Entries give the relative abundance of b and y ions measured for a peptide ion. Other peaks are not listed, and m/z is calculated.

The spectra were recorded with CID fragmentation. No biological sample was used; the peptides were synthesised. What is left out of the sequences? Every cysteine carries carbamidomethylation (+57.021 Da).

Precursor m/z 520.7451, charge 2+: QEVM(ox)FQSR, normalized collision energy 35
175.119/6 = y1,
258.108/11 = b2,
262.151/57 = y2,
342.660/16 = y5²⁺,
357.177/6 = b3,
390.210/40 = y3,
392.195/48 = y6²⁺,
456.716/2 = y7²⁺,
504.212/6 = b4,
537.278/100 = y4,
651.281/6 = b5,
684.313/45 = y5,
779.339/3 = b6,
783.382/28 = y6,
866.371/1 = b7,
912.424/1 = y7

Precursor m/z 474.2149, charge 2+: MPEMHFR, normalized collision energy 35
175.119/3 = y1,
229.101/3 = b2,
295.647/1 = y4²⁺,
313.625/1 = b5²⁺,
322.187/7 = y2,
358.143/9 = b3,
360.168/7 = y5²⁺,
387.159/1 = b6²⁺,
408.695/100 = y6²⁺,
459.246/12 = y3,
489.184/3 = b4,
590.287/13 = y4,
626.242/5 = b5,
719.329/19 = y5,
773.311/3 = b6,
816.382/34 = y6

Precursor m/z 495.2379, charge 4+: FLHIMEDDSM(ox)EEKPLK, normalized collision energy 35
147.113/1 = y1,
162.453/1 = y4³⁺,
179.128/1 = y3²⁺,
199.613/1 = b3²⁺,
205.467/1 = y5³⁺,
243.176/2 = y4²⁺,
248.481/1 = y6³⁺,
256.155/1 = b4²⁺,
260.197/1 = y2,
261.160/4 = b2,
297.493/1 = y7³⁺,
307.697/21 = y5²⁺,
321.675/5 = b5²⁺,
326.504/1 = y8³⁺,
357.250/8 = y3,
372.219/11 = y6²⁺,
398.219/17 = b3,
445.736/4 = y7²⁺,
446.203/4 = y11³⁺,
485.345/5 = y4,
489.252/1 = y8²⁺,
501.223/4 = b8²⁺,
511.303/11 = b4,
527.578/8 = y13³⁺,
541.234/3 = b13³⁺,
544.740/2 = b9²⁺,
573.585/45 = b14³⁺,
604.279/100 = y10²⁺,
611.280/77 = b15³⁺,
614.387/6 = y5,
618.257/2 = b10²⁺,
642.343/17 = b5,
668.800/84 = y11²⁺,
682.779/1 = b11²⁺,
734.321/13 = y12²⁺,
743.430/6 = y6,
747.300/3 = b12²⁺,
771.386/6 = b6,
790.863/9 = y13²⁺,
811.347/5 = b13²⁺,
859.874/1 = b14²⁺,
886.413/1 = b7,
890.465/1 = y7,
916.416/1 = b15²⁺,
977.497/1 = y8,
1001.440/1 = b8,
1088.472/1 = b9,
1092.524/1 = y9,
1207.551/1 = y10,
1235.507/1 = b10,
1336.594/1 = y11,
1364.550/1 = b11,
1493.592/1 = b12

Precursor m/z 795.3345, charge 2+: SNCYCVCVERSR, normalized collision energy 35
262.151/43 = y2,
362.113/56 = b3,
403.701/8 = y6²⁺,
418.252/100 = y3,
453.235/10 = y7²⁺,
525.176/25 = b4,
533.250/27 = y8²⁺,
547.295/18 = y4,
614.782/70 = y9²⁺,
646.363/22 = y5,
685.207/25 = b5,
694.797/70 = y10²⁺,
751.818/29 = y11²⁺,
784.275/10 = b6,
806.394/21 = y6,
905.462/20 = y7,
944.306/7 = b7,
1043.374/9 = b8,
1065.493/20 = y8,
1172.417/14 = b9,
1228.556/9 = y9,
1328.518/60 = b10,
1388.587/12 = y10,
1415.550/54 = b11,
1502.630/1 = y11

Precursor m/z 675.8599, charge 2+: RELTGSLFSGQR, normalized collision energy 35
286.151/27 = b2,
303.178/5 = y2,
322.672/3 = b6²⁺,
354.195/2 = y6²⁺,
360.199/13 = y3,
379.214/1 = b7²⁺,
399.235/14 = b3,
426.222/2 = y8²⁺,
447.231/23 = y4,
476.746/2 = y9²⁺,
496.264/4 = b9²⁺,
500.283/17 = b4,
533.288/4 = y10²⁺,
557.304/9 = b5,
594.299/23 = y5,
597.809/7 = y11²⁺,
644.336/51 = b6,
707.383/15 = y6,
757.420/76 = b7,
794.416/13 = y7,
851.437/45 = y8,
904.489/87 = b8,
952.485/52 = y9,
991.521/43 = b9,
1048.542/39 = b10,
1065.569/88 = y10,
1176.601/90 = b11,
1194.611/100 = y11

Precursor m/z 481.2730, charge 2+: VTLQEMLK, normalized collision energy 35
147.113/18 = y1,
201.123/14 = b2,
260.197/2 = y2,
314.207/15 = b3,
324.673/14 = y5²⁺,
381.215/100 = y6²⁺,
431.739/1 = y7²⁺,
442.266/1 = b4,
520.280/1 = y4,
571.309/2 = b5,
648.339/99 = y5,
702.349/6 = b6,
761.423/22 = y6,
815.433/12 = b7,
862.470/1 = y7

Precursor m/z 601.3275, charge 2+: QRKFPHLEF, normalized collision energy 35
273.140/1 = y4²⁺,
280.669/1 = b4²⁺,
285.167/5 = b2,
295.129/5 = y2,
329.195/1 = b5²⁺,
395.200/2 = y6²⁺,
397.725/13 = b6²⁺,
408.213/9 = y3,
413.262/7 = b3,
454.267/59 = b7²⁺,
459.248/5 = y7²⁺,
518.788/100 = b8²⁺,
537.298/11 = y8²⁺,
545.272/21 = y4,
560.330/34 = b4,
642.325/28 = y5,
657.383/2 = b5,
789.393/4 = y6,
794.442/22 = b6,
907.526/9 = b7,
917.488/6 = y7,
1036.569/3 = b8,
1073.589/1 = y8

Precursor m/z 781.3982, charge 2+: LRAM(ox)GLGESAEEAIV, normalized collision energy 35
231.170/1 = y2,
270.192/2 = b2,
302.207/1 = y3,
341.230/1 = b3,
358.200/1 = b7²⁺,
431.250/1 = y4,
466.237/1 = b9²⁺,
488.265/3 = b4,
501.755/1 = b10²⁺,
545.286/1 = b5,
560.293/1 = y5,
566.277/1 = b11²⁺,
630.798/7 = b12²⁺,
658.370/9 = b6,
666.317/100 = b13²⁺,
715.392/4 = b7,
718.362/1 = y7,
722.859/83 = b14²⁺,
844.435/5 = b8,
847.404/1 = y8,
904.426/1 = y9,
931.467/2 = b9,
1002.504/4 = b10,
1017.510/1 = y10,
1074.531/1 = y11,
1131.546/4 = b11,
1221.567/1 = y12,
1260.589/4 = b12,
1292.604/1 = y13,
1331.626/9 = b13,
1444.710/1 = b14

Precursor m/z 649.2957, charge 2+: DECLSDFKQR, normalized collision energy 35
245.077/10 = b2,
303.178/15 = y2,
390.704/1 = y6²⁺,
405.107/42 = b3,
431.272/15 = y3,
447.246/4 = y7²⁺,
498.211/1 = b8²⁺,
518.192/16 = b4,
527.261/79 = y8²⁺,
562.240/1 = b9²⁺,
578.341/68 = y4,
591.782/58 = y9²⁺,
605.224/7 = b5,
693.368/28 = y5,
720.250/9 = b6,
780.400/100 = y6,
867.319/4 = b7,
893.484/42 = y7,
995.414/1 = b8,
1053.515/10 = y8,
1123.472/6 = b9

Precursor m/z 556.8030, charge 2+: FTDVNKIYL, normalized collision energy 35
249.123/18 = b2,
295.165/68 = y2,
353.182/1 = b6²⁺,
364.150/7 = b3,
375.231/1 = y6²⁺,
408.249/3 = y3,
409.724/4 = b7²⁺,
432.745/1 = y7²⁺,
463.219/9 = b4,
491.256/30 = b8²⁺,
536.344/4 = y4,
577.262/5 = b5,
650.387/23 = y5,
705.357/13 = b6,
749.456/10 = y6,
818.441/100 = b7,
864.483/44 = y7,
965.530/4 = y8,
981.504/45 = b8

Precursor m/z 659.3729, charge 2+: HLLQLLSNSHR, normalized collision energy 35
251.150/49 = b2,
303.192/2 = b5²⁺,
312.178/3 = y2,
357.188/3 = y6²⁺,
364.234/10 = b3,
399.210/24 = y3,
403.250/2 = b7²⁺,
460.272/3 = b8²⁺,
492.293/13 = b4,
513.253/52 = y4,
534.301/6 = y9²⁺,
572.317/4 = b10²⁺,
590.844/23 = y10²⁺,
600.285/42 = y5,
605.377/27 = b5,
713.369/38 = y6,
718.461/18 = b6,
805.493/9 = b7,
826.453/32 = y7,
919.536/7 = b8,
954.512/46 = y8,
1006.568/5 = b9,
1067.596/100 = y9,
1143.627/12 = b10,
1180.680/9 = y10

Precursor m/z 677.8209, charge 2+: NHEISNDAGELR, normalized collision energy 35
252.109/13 = b2,
288.203/7 = y2,
348.159/2 = b6²⁺,
381.152/17 = b3,
387.691/2 = y7²⁺,
405.672/3 = b7²⁺,
417.246/3 = y3,
431.207/4 = y8²⁺,
441.191/2 = b8²⁺,
474.267/5 = y4,
494.236/14 = b4,
534.223/3 = b10²⁺,
545.304/22 = y5,
552.270/2 = y10²⁺,
581.268/5 = b5,
620.799/14 = y11²⁺,
660.331/100 = y6,
695.311/3 = b6,
774.374/7 = y7,
810.338/7 = b7,
861.406/31 = y8,
881.375/3 = b8,
938.396/1 = b9,
974.490/29 = y9,
1067.439/5 = b10,
1103.533/25 = y10,
1180.523/7 = b11